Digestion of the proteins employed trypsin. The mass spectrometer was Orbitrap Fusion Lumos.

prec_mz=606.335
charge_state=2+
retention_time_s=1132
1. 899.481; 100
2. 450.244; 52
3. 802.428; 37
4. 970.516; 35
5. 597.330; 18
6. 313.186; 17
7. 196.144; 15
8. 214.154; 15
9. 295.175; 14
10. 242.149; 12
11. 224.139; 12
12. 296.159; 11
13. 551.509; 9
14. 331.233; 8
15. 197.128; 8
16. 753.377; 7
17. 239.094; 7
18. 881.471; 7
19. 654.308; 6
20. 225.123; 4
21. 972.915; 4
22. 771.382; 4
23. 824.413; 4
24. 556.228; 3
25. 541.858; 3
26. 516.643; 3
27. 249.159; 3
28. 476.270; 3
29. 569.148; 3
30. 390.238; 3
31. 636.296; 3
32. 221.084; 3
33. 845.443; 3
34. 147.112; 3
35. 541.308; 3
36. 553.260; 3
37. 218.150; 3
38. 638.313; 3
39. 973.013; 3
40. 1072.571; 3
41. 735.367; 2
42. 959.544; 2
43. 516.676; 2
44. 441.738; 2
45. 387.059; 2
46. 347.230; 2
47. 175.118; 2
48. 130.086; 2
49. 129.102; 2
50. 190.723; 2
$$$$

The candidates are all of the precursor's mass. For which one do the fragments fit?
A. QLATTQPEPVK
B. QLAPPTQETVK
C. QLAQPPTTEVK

Option B. How many b and y ions does each candidate match? 6 for A, 9 for B and 7 for C.

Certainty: firm
Marked peaks: {"899.481": "y(8)", "450.244": "y(8)^2", "802.428": "y(7)", "970.516": "y(9)", "597.330": "prec-H2O^2", "313.186": "b(3)", "214.154": "a(2)", "295.175": "b(3)-H2O", "242.149": "b(2)", "224.139": "b(2)-H2O", "296.159": "b(3)-NH3", "881.471": "y(8)-H2O", "654.308": "internal PPTQET", "225.123": "b(2)-NH3", "476.270": "y(4)", "147.112": "y(1)", "553.260": "internal PPTQE", "347.230": "y(3)", "130.086": "y(1)-NH3", "129.102": "y(1)-H2O"}